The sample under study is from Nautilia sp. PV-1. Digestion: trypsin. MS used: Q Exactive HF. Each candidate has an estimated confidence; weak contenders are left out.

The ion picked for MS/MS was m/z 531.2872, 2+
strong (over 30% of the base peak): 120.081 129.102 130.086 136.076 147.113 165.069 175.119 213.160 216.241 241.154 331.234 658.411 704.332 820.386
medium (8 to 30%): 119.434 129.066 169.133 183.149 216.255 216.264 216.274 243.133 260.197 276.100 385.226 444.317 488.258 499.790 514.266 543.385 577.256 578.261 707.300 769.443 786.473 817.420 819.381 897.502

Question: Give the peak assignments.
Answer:
147.113: y1 +K
260.197: y2 +L
331.234: y3 +A
444.317: y4 +I
543.385: y5 +V
658.411: y6 +D
786.473: y7 +Q
276.100: b2 +M[+15.9949]Q
129.102: y1-H2O
130.086: y1-NH3
769.443: y7-NH3
385.226: y7-NH3 2+
897.502: y8-NH3

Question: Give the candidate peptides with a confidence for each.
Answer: M[+15.9949]QQDVIALK, probability 99%